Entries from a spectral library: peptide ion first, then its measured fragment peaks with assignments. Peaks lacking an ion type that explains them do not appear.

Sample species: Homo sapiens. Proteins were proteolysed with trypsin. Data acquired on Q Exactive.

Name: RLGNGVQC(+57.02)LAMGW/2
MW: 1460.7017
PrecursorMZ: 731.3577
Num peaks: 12
104.053 355 imm(M)
159.092 319 imm(W)
205.097 512 y1
262.118 999 y2
597.345 202 b6
885.438 263 b8
970.523 317 a9
998.519 215 b9
1041.560 368 a10
1069.547 598 b10
1200.595 255 b11
1257.617 231 b12
Match confidence: 0.99